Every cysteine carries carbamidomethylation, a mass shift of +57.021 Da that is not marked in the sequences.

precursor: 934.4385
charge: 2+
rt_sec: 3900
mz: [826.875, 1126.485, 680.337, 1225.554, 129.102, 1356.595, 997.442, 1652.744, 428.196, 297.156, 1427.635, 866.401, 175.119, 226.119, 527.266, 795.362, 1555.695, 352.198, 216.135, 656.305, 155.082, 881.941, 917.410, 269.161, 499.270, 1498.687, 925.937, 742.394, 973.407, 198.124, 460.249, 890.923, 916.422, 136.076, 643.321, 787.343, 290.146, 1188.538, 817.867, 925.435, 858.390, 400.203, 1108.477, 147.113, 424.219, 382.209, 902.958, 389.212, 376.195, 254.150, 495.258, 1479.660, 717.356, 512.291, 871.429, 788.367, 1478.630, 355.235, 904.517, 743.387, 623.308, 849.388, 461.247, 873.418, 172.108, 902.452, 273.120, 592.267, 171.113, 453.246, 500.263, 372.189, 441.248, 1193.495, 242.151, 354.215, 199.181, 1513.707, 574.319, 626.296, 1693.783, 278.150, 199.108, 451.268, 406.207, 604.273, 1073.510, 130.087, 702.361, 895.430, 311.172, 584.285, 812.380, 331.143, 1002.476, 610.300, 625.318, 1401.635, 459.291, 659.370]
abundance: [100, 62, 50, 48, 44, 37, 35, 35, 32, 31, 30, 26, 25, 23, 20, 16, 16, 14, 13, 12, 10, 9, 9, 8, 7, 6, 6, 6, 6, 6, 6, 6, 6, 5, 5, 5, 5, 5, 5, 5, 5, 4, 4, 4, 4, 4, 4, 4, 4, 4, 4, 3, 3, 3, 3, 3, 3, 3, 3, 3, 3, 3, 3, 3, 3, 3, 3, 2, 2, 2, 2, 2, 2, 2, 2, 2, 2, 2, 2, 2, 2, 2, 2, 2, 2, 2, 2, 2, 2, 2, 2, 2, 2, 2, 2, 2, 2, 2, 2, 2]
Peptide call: SKPGAAMVEMADGYAVDR
Probability: 99%
Lower-ranked matches: none
PTMs: none
Formula: C78H126N22O27S2
Monoisotopic mass: 1866.8604 Da
Cleavages seen: 17 of 17
Protein: Heterogeneous nuclear ribonucleoprotein L (HNRNPL, P14866)
Position in protein: 417-434
Protein's organism: Homo sapiens
Neutral mass: 1866.862 Da
Residues the ladder does not order: none
Peak labels:
m/z 826.875: y16++
m/z 1126.485: y10
m/z 680.337: y6
m/z 1225.554: y11
m/z 1356.595: y12
m/z 997.442: y9
m/z 1652.744: y16
m/z 428.196: int PGAAM
m/z 297.156: int PGAA
m/z 1427.635: y13
m/z 866.401: y8
m/z 175.119: y1
m/z 226.119: int PGA
m/z 527.266: int PGAAMV
m/z 795.362: y7
m/z 1555.695: y15
m/z 352.198: b4-H2O
m/z 216.135: b2
m/z 155.082: int PG
m/z 1498.687: y14
m/z 925.937: parent-NH3++
m/z 742.394: b8
m/z 198.124: b2-H2O
m/z 460.249: y4
m/z 890.923: y17++
m/z 136.076: imm(Y)
m/z 643.321: b7
m/z 290.146: y2
m/z 1188.538: b12
m/z 817.867: y16-H2O++
m/z 925.435: parent-H2O++
m/z 1108.477: y10-H2O
m/z 424.219: b5-NH3
m/z 389.212: y3
m/z 495.258: b6-NH3
m/z 1479.660: b15
m/z 871.429: b9
m/z 623.308: y5
m/z 273.120: y2-NH3
m/z 171.113: int AV
m/z 372.189: y3-NH3
m/z 441.248: b5
m/z 354.215: int KPGA
m/z 626.296: b7-NH3
m/z 199.108: b2-NH3
m/z 604.273: y11-H2O++
m/z 1073.510: b11
m/z 331.143: int GAAM
m/z 1002.476: b10
m/z 625.318: b7-H2O

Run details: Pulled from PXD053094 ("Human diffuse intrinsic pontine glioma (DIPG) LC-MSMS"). The sample was sourced from Homo sapiens. The sample: material: anti-Flag immunoprecipitate from whole-cell lysate; extract: Flag affinity pull-down, SDS-PAGE gel bands. For digestion, trypsin was used. Setup: Q Exactive HF, HCD.